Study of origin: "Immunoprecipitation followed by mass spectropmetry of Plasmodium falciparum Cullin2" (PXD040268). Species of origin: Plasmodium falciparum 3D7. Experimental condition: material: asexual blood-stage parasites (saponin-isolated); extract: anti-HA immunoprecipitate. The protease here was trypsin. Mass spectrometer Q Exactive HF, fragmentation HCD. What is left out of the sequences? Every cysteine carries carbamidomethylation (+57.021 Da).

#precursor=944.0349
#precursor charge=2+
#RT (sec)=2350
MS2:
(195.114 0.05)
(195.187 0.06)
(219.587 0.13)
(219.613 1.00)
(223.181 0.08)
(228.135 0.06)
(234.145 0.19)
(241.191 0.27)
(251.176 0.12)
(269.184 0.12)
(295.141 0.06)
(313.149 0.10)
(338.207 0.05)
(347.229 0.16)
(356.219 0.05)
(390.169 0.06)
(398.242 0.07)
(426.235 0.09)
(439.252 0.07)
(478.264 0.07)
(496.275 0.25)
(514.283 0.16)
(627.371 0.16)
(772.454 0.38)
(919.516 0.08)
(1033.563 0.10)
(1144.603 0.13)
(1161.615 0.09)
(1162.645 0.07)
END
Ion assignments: 228.14: int(VQ), 234.15: y2, 241.19: a2, 251.18: b2-18, 269.18: b2, 295.14: int(PNT-18), 313.15: int(PNT), 338.21: b3-18, 347.23: y3, 356.22: b3, 426.24: int(PNTI), 439.25: b4-18, 496.28: b5-18, 514.28: b5, 627.37: b6, 772.45: y7, 919.52: y8, 1033.56: y9, 1144.60: y10-17, 1161.62: y10
Proposed peptides: {"[Acetyl]-LLSTGLVQNFPNTIISK": "fairly high"}
Chemical formula: C86H143N21O26
Monoisotopic mass: 1886.0513 Da
Intensity explained: 63%
Cleavages seen: 10 of 16
From protein: Merozoite surface protein 1 (MSP1, Q8I0U8)
Protein positions: 1580-1596
Order not fixed by the main ion series: L1-L2, T4-G5, P11-I14, S16-K17